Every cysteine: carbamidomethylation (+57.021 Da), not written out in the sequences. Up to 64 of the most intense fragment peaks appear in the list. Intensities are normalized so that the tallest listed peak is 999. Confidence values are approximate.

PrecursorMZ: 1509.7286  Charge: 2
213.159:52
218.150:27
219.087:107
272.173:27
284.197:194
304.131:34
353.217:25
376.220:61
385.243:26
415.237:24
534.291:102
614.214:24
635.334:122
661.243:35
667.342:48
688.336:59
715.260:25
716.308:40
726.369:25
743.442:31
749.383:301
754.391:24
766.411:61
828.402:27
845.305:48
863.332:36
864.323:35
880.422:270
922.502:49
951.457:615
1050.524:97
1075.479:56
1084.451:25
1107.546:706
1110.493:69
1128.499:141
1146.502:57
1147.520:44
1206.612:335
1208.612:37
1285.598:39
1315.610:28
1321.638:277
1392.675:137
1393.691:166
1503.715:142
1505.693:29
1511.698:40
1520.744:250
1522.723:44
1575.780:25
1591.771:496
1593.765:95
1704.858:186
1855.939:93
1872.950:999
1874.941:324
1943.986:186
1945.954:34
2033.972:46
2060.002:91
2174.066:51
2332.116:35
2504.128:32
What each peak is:
mz,ion
213.159,b2
218.150,y2
284.197,b3
304.131,AMT internal
353.217,APAL internal
376.220,y4
415.237,b4
534.291,y6
635.334,y7
688.336,b7
749.383,y8
828.402,b9-H2O
880.422,y9
951.457,y10
1050.524,y11
1075.479,b11
1107.546,y12
1128.499,b12-H2O
1146.502,b12
1206.612,y13
1321.638,y14
1392.675,y15
1503.715,y16-NH3
1520.744,y16
1591.771,y17
1704.858,y18
1855.939,y20-NH3
1872.950,y20
1943.986,y21
Assignment: LVAMTGDGTNDAPALAQADVGVAMNTGTSAAK
Estimated probability: 0.99
Mods: none | Backbone bonds with an ion: 21 of 31 | Precursor neutral mass: 3017.443 Da

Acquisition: In terms of species, the sample is from Streptomyces rimosus subsp. rimosus. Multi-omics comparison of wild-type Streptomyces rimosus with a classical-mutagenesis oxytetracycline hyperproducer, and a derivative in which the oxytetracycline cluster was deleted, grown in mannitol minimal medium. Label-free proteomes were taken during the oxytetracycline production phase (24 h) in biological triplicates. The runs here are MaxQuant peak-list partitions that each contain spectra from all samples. Sample conditions: material: cells. The peptides come from proteins digested with trypsin. The mass spectrometer used for acquisition was Q Exactive HF. Charge deconvolution was applied to those fragments whose charge was readable.